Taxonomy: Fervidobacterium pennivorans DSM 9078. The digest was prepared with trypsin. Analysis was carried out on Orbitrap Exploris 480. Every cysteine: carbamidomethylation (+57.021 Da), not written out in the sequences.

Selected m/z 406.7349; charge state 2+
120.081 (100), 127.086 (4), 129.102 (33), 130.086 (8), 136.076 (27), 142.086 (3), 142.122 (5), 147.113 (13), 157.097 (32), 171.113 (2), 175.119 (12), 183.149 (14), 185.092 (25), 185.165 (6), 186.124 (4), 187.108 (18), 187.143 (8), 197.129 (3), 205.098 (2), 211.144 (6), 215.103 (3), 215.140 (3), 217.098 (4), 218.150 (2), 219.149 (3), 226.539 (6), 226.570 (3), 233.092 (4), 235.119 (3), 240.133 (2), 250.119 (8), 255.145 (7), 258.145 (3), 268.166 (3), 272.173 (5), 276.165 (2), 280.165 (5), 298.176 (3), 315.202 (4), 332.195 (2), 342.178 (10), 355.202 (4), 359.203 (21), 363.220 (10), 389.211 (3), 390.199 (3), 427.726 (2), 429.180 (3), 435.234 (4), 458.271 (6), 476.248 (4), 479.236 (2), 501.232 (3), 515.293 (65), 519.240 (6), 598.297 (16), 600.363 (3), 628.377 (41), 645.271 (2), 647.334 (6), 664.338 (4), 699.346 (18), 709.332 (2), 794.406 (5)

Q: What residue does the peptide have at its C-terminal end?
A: R, that is, arginine.

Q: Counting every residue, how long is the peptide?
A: Residues: 8.

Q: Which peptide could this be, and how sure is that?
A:
#1 SPLGVPSR (prob. 0.95)

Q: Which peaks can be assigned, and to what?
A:
m/z 175.119: y1
m/z 359.203: y3
m/z 458.271: y4
m/z 515.293: y5
m/z 628.377: y6
m/z 363.220: y7^2+
m/z 185.092: b2
m/z 298.176: b3
m/z 342.178: y3-17
m/z 280.165: b3-18
m/z 157.097: a2
m/z 268.166: int(PLG)

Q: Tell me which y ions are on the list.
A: y1, y3, y4, y5, y6 and y7.

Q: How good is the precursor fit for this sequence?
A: Theoretical m/z 406.7349; mass error +0.1 ppm.

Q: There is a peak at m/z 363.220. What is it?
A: The peak at m/z 363.220 is the ion y7^2+, which here means the last 7 residues (PLGVPSR), charge 2+.

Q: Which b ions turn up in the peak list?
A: b2 and b3.